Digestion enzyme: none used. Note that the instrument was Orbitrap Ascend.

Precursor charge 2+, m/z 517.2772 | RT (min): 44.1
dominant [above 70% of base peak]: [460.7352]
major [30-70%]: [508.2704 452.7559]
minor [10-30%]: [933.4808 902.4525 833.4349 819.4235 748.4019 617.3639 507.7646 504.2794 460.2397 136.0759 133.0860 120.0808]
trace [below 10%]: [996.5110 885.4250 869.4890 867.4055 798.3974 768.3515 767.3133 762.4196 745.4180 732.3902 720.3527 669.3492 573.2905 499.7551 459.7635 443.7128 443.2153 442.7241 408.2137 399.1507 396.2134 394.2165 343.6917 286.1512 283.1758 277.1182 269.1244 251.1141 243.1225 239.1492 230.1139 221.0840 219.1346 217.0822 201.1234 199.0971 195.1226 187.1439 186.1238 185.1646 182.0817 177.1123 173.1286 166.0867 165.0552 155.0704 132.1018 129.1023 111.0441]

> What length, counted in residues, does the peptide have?
It has 8 residues.

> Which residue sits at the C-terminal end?
Leucine or isoleucine, written L/I.

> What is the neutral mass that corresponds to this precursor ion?
Mass (neutral) 1032.540 Da, computed as (m/z − 1.00728) × 2.

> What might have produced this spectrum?
* ERMLRESL (confidence 99%)

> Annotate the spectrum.
y1 at 132.1018 | y2-H2O at 201.1234 | y2 at 219.1346 | b2-NH3 at 269.1244 | b2 at 286.1512 | b5²⁺ at 343.6917 | b6²⁺ at 408.2137 | b7-H2O²⁺ at 442.7241 | b7-NH3²⁺ at 443.2153 | y7²⁺ at 452.7559 | y4 at 504.2794 | parent-H2O²⁺ at 508.2704 | y5 at 617.3639 | b5-NH3 at 669.3492 | y6 at 748.4019 | b6-NH3 at 798.3974 | b7-NH3 at 885.4250 | b7 at 902.4525

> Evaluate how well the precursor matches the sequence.
Expected m/z 517.2766; deviation +1.2 ppm.

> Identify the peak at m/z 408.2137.
m/z 408.2137 is identified as b6²⁺, representing the first 6 residues (ERMLRE), charge 2+.

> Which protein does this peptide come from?
Nuclear pore complex protein Nup155 (NUP155, O75694), residues 894 to 901.